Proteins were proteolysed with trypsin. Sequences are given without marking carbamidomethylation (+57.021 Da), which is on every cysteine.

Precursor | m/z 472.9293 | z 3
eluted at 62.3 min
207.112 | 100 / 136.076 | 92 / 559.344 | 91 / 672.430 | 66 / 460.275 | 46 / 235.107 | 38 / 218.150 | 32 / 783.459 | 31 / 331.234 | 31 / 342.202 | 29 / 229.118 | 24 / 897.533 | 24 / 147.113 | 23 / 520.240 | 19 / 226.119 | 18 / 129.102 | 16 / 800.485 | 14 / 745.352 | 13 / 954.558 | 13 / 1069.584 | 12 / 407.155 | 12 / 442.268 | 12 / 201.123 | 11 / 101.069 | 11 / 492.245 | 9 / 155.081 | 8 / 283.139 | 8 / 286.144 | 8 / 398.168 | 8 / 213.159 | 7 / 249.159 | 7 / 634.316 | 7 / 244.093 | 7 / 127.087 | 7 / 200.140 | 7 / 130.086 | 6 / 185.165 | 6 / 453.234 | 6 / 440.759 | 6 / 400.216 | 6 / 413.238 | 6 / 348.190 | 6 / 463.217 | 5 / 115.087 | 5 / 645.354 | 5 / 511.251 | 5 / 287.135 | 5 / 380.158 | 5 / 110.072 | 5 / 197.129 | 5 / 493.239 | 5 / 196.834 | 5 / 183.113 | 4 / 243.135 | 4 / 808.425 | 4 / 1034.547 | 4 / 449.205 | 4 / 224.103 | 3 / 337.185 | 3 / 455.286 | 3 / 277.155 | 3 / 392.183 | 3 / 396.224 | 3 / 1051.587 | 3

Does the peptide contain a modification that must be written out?
None to report.

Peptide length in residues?
13 residues in total.

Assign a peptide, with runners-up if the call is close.
AYLDGPQIVELAK [secure, 99%]

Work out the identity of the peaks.
147.11 is y1 | 218.15 is y2 | 331.23 is y3 | 460.28 is y4 | 559.34 is y5 | 672.43 is y6 | 800.49 is y7 | 897.53 is y8 | 954.56 is y9 | 1069.58 is y10 | 235.11 is b2 | 348.19 is b3 | 463.22 is b4 | 520.24 is b5 | 745.35 is b7 | 129.10 is y1-H2O | 130.09 is y1-NH3 | 200.14 is y2-H2O | 201.12 is y2-NH3 | 442.27 is y4-H2O | 783.46 is y7-NH3 | 440.76 is y8-NH3 2+ | 207.11 is a2 | 492.25 is a5 | 127.09 is GP-CO internal | 155.08 is GP internal | 185.17 is IV-CO internal | 213.16 is IV internal | 226.12 is PQ internal | 229.12 is LD internal | 243.14 is EL internal | 249.16 is YL-CO internal | 277.16 is YL internal | 283.14 is GPQ internal | 342.20 is IVE internal | 392.18 is YLD internal | 396.22 is GPQI internal | 398.17 is DGPQ internal | 413.24 is VELA internal | 449.21 is YLDG internal | 455.29 is IVEL internal | 101.07 is imm. Q | 136.08 is imm. Y

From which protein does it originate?
Uncharacterized protein (SMACR_01282, A0A8S8ZXI4), residues 107 to 119.